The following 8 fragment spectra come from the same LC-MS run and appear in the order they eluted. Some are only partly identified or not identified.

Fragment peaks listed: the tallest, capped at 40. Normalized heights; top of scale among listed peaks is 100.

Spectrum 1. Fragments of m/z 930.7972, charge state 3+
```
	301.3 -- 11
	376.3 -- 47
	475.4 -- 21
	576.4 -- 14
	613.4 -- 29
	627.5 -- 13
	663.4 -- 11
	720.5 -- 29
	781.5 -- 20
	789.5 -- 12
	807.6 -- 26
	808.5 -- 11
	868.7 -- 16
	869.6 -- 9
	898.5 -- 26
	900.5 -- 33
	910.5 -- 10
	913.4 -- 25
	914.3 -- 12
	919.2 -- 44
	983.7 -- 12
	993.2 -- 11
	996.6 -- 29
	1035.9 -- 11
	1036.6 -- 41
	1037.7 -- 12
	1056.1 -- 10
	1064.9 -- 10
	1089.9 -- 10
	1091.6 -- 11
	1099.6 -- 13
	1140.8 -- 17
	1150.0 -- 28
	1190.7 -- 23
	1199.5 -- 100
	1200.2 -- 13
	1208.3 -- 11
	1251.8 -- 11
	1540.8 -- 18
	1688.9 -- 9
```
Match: (+229.16)-APNTPASGANGD(-18.01)GSMSQTQSGSTVK(+229.16)
P(correct): 0.50
Runners-up: (+229.16)-APNTPASGANGDGS(-18.01)MSQTQSGSTVK(+229.16) (0.25); (+229.16)-APNTPASGANGDGSMS(-18.01)QTQSGSTVK(+229.16) (0.05)
The fragments leave the site open.
Peak assignments for the first candidate: y1 (376.3), y2 (475.4), y3 (576.4), y4 (663.4), y5 (720.5), y6 (807.6), y8 (1036.6), y10 (1251.8), y21++ (1089.9), b1 (301.3), b4 (613.4), b6 (781.5), b9 (996.6), b20++ (1035.9), b21++ (1064.9), b24++ (1208.3), y6-H2O (789.5), b19-H2O++ (983.7), b24-H2O++ (1199.5), y6 iso1 (808.5), y8 iso1 (1037.7)

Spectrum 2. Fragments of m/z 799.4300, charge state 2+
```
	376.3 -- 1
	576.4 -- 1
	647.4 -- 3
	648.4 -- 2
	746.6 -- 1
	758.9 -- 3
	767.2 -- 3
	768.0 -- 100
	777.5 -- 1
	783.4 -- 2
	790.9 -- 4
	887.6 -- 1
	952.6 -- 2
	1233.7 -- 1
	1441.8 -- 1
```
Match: (+229.16)-SASGDEM(+15.99)VSLK(+229.16)
P(correct): 0.80
Peak assignments: y1 (376.3), y3 (576.4), b5 (647.4)

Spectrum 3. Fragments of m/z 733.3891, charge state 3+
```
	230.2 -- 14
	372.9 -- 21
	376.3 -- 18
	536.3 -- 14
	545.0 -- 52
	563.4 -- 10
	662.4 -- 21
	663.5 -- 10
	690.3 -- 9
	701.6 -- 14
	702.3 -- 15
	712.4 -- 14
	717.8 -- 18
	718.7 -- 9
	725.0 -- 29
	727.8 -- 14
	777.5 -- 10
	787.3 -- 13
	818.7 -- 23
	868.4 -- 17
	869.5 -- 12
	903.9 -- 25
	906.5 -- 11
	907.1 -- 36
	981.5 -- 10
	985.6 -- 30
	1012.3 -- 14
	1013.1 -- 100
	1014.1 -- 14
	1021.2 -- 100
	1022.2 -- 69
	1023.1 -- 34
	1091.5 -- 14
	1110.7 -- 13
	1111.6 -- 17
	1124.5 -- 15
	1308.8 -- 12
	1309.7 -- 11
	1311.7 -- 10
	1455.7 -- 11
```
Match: (+229.16)-YGISSMIQ(+0.98)SQEK(+229.16)PDR
P(correct): 0.85
Runners-up: (+229.16)-YGISSMIQSQ(+0.98)EK(+229.16)PDR (0.15)
The fragments leave the site open.
Bonds covered: 8 of 14
Residues the ladder does not order: G2-I3, S4-M6, S9-E11, P13-D14
Peak assignments for the first candidate: y4++ (372.9), y7++ (545.0), y12++ (818.7), y14++ (903.9), b3 (563.4), b6 (868.4), b7 (981.5), b8 (1110.7), b12++ (906.5), b14++ (1012.3), b6 iso1 (869.5)

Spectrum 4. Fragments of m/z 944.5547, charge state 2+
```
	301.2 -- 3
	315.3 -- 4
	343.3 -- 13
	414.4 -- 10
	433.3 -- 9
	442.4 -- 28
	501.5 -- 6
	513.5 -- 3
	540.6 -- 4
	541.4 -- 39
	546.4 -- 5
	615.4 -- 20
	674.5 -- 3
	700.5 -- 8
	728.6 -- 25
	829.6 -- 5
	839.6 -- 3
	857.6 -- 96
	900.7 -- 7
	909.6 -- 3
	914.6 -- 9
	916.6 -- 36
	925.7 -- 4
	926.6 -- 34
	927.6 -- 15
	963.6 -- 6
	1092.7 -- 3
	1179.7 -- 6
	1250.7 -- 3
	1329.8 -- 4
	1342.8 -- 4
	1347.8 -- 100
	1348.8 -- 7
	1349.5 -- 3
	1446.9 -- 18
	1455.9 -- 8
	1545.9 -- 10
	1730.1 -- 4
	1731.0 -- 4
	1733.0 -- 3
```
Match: (+229.16)-LVVPASQ(+0.98)C(+57.02)GSLIGK(+229.16)
P(correct): 0.99
Bonds covered: 9 of 13
Residues the ladder does not order: C8-L11, G13-K14
Peak assignments: y2 (433.3), y3 (546.4), y7 (963.6), y8 (1092.7), y9 (1179.7), y10 (1250.7), y11 (1347.8), y11++ (674.5), y12 (1446.9), y13 (1545.9), b1 (343.3), b2 (442.4), b3 (541.4), b7 (925.7), b11 (1342.8), b12 (1455.9), y5-H2O (728.6), y11-H2O (1329.8), a1 (315.3), a2 (414.4), a3 (513.5), y11 iso1 (1348.8)

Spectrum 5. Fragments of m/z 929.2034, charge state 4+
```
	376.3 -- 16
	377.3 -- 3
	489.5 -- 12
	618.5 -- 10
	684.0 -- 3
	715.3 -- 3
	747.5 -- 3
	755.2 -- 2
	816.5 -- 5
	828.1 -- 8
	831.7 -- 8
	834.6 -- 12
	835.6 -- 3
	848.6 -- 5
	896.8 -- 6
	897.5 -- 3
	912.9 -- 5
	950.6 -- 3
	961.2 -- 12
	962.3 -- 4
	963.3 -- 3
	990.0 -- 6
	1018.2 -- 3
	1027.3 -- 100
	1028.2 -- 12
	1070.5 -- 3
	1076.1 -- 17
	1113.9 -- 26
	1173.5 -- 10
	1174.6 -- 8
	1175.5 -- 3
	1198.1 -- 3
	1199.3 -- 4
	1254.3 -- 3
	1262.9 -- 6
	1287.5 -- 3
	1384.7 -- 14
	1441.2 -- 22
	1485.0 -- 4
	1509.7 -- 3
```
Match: (+229.16)-IYEPTEEEC(+57.02)EWK(+229.16)PDEEDEISEELK(+229.16)
P(correct): 0.90
Bonds covered: 8 of 23
Peptide ends: one end was not made by the enzyme
Residues the ladder does not order: I1-T5, E6-E10, W11-K12, P13-I19
Peak assignments: y1 (376.3), y2 (489.5), y3 (618.5), y4 (747.5), y5 (834.6), y12++ (831.7), y19+++ (961.2), b10 (1509.7), y8-H2O (1173.5), b12-H2O++ (1018.2), b12++ or y21+++ (1027.3), y1 iso1 (377.3), y5 iso1 (835.6)

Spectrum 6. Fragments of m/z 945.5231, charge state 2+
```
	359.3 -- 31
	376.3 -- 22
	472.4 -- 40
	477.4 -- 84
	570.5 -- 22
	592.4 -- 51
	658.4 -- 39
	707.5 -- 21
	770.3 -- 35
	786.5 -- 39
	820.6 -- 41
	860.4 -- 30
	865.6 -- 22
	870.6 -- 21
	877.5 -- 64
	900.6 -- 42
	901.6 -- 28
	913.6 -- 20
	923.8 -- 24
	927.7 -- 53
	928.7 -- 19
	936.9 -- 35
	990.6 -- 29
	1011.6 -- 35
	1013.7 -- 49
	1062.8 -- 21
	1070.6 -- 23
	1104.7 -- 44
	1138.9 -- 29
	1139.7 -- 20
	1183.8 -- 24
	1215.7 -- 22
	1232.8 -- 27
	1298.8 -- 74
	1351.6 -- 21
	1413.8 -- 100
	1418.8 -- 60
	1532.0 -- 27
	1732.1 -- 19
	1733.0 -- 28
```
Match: (+229.16)-Q(+0.98)IWQNLGLDDTK(+229.16)
P(correct): 0.99
Bonds covered: 11 of 11
Residues the ladder does not order: none
Peak assignments: y1 (376.3), y2 (477.4), y3 (592.4), y4 (707.5), y5 (820.6), y6 (877.5), y7 (990.6), y8 (1104.7), y9 (1232.8), y10 (1418.8), y11 (1532.0), b1 (359.3), b2 (472.4), b3 (658.4), b4 (786.5), b5 (900.6), b6 (1013.7), b7 (1070.6), b8 (1183.8), b9 (1298.8), b10 (1413.8), y6-NH3 (860.4), y9-NH3 (1215.7), p-H2O++ (936.9), b5 iso1 (901.6)

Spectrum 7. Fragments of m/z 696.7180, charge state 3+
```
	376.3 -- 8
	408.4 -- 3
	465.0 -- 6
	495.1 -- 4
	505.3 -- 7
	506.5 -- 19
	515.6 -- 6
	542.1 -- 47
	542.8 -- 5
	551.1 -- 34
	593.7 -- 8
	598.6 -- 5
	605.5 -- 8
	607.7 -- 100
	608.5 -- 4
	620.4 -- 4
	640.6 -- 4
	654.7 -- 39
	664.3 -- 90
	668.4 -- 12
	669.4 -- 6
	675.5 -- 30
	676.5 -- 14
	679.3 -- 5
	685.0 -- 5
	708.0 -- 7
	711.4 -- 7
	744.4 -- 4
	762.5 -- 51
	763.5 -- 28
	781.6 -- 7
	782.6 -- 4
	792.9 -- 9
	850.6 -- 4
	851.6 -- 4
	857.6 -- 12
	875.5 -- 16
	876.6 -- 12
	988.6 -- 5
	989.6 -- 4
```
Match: (+229.16)-FHTEALTALLSDD(-18.01)SK(+229.16)
P(correct): 0.35
Runners-up: (+229.16)-FHTEALTALLSD(-18.01)DSK(+229.16) (0.30); (+229.16)-FHTEALTALLSDDS(-18.01)K(+229.16) (0.20)
The fragments leave the site open.
Peak assignments for the first candidate: y1 (376.3), y4 (675.5), y5 (762.5), y6 (875.5), y7 (988.6), y7++ (495.1), b5++ (408.4), b6++ (465.0), b7++ (515.6), b8++ (551.1), b9++ (607.7), b10++ (664.3), b7-H2O++ (506.5), b8-H2O++ (542.1), y4 iso1 (676.5), y5 iso1 (763.5), y7 iso1 (989.6)

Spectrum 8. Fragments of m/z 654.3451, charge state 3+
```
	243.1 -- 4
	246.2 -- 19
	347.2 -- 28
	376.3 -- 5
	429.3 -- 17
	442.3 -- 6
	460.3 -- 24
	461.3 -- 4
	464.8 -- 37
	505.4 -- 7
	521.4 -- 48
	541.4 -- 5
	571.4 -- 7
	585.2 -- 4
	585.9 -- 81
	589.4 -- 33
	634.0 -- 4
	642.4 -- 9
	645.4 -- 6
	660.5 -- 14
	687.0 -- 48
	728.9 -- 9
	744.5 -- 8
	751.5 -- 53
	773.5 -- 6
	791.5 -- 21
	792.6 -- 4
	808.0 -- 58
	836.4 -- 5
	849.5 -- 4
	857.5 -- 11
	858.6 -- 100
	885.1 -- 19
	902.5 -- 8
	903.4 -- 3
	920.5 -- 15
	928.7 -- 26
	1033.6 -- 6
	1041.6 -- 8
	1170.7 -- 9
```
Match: none found

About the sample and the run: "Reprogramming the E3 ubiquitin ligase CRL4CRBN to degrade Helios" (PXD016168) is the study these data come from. Origin (species): Homo sapiens. Recorded for this sample: run type: fraction series; strain: Jurkat; material: cells; health: T-cell acute lymphoblastic leukemia cell line; time: 4 hours; tmt channels: vehicle (DMSO) x3, ALV1 1 µM, ALV2 1 µM; fraction: 11. Proteins were cut into peptides with trypsin. Mass spectrometer: Orbitrap Fusion Lumos. Fragmentation method: CID. Fragment m/z values are accurate only to about 0.5.